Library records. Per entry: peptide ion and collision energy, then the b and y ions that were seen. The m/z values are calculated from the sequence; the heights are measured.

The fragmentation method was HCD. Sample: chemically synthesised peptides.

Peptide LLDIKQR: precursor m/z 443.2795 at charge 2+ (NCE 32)
175.119 100 y1
386.737 12 y6^2
431.272 12 y3
544.357 25 y4
659.383 62 y5
772.468 12 y6

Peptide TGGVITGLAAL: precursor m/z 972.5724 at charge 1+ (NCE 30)
216.098 27 b3
274.176 11 y3
315.166 100 b4
428.250 45 b5
529.298 29 b6
545.329 19 y6
586.320 70 b7
699.404 40 b8
770.441 44 b9
841.478 23 b10

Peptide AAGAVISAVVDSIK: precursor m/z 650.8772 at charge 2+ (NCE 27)
143.081 6 b2
147.113 2 y1
200.103 17 b3
271.140 45 b4
347.229 4 y3
370.208 41 b5
462.256 5 y4
466.277 2 y9^2
483.293 14 b6
561.324 7 y5
570.325 3 b7
641.362 2 b8
660.393 12 y6
731.430 19 y7
740.430 2 b9
818.462 74 y8
931.546 100 y9
1030.614 44 y10
1101.651 3 y11
1158.673 13 y12

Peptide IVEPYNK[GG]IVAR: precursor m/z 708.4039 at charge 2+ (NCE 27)
175.119 5 y1
213.160 37 b2
246.156 8 y2
342.202 10 b3
345.224 8 y3
458.309 8 y4
536.295 4 b8^2
537.806 100 y8^2
602.318 18 b5
651.862 10 y10^2
814.489 8 y6
977.553 7 y7
1074.605 72 y8
1203.648 27 y9

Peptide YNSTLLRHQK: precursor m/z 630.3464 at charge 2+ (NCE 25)
147.113 92 y1
275.171 23 y2
278.114 42 b2
365.146 11 b3
412.230 23 y3
448.277 8 y7^2
466.193 5 b4
491.793 45 y8^2
493.264 6 b8^2
548.815 36 y9^2
557.294 100 b9^2
568.331 27 y4
579.277 3 b5
681.415 33 y5
692.361 2 b6
794.500 20 y6
848.462 17 b7
895.547 16 y7
982.579 39 y8
985.521 31 b8
1096.622 3 y9
1113.580 9 b9

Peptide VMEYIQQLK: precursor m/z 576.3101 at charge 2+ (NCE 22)
147.113 5 y1
231.116 42 b2
260.197 3 y2
360.159 19 b3
388.255 5 y3
461.256 5 y7^2
516.314 16 y4
523.222 7 b4
526.776 22 y8^2
629.398 20 y5
636.306 5 b5
764.365 2 b6
792.461 38 y6
892.423 2 b7
921.504 100 y7
1005.507 4 b8
1052.544 15 y8

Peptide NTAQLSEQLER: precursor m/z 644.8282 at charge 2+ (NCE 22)
175.119 12 y1
216.098 72 b2
287.135 22 b3
304.162 19 y2
415.194 33 b4
417.246 11 y3
501.764 8 y8^2
528.278 38 b5
537.283 24 y9^2
545.304 13 y4
587.807 9 y10^2
615.310 8 b6
674.347 23 y5
744.352 4 b7
761.379 100 y6
872.411 4 b8
874.463 74 y7
985.495 12 b9
1002.521 58 y8
1073.559 46 y9
1114.537 4 b10

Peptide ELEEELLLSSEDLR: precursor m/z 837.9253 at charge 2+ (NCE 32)
175.119 13 y1
243.134 26 b2
288.203 58 y2
372.177 22 b3
403.230 8 y3
501.219 16 b4
619.305 26 y5
630.262 14 b5
706.337 96 y6
743.346 14 b6
819.421 100 y7
856.430 8 b7
932.505 81 y8
1045.589 41 y9
1174.631 24 y10
1303.674 21 y11
1432.717 12 y12